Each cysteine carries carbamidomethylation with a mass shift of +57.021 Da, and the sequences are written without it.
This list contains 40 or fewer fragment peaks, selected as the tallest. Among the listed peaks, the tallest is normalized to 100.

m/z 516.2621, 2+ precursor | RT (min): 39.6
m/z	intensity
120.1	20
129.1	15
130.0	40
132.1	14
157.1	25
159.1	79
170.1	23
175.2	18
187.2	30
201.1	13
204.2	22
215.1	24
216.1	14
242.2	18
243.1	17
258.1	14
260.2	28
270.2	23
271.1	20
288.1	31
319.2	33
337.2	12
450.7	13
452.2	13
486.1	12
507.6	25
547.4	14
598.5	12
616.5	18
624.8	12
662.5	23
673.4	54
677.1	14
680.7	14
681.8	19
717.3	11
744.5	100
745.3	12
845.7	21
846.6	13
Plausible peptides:
  WTAGPSIDGK | 99%
Molecular formula: C46H70N12O15 | Monoisotopic mass: 1030.5084 Da | Precursor mass error: +1.2 ppm | Bonds covered: 6 of 9 | Residues the ladder does not order: P5-I7, G9-K10
Annotated peaks: y(1)-H2O (129.1), y(2)-NH3 (187.2), y(2) (204.2), a(2) or y(5)(2+) (260.2), b(2)-H2O (270.2), b(2) (288.1), y(3) (319.2), y(7)(2+) (337.2), p-H2O(2+) (507.6), y(6) (616.5), y(7) (673.4), y(8) (744.5), y(8) 13C (745.3), y(9) (845.7), y(9) 13C (846.6)

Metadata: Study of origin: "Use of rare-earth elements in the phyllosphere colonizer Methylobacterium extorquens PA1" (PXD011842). Source species: Methylorubrum extorquens PA1. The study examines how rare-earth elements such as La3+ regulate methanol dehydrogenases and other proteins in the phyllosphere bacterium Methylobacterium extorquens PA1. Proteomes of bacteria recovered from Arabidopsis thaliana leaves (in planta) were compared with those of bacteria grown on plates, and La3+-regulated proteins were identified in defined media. Sample conditions: strain: PA1; material: bacterial cells. Protease used: trypsin. The fragmentation method was HCD, and the measurements were made on Orbitrap Fusion. Fragments were measured at unit resolution, so match them within 0.5 m/z.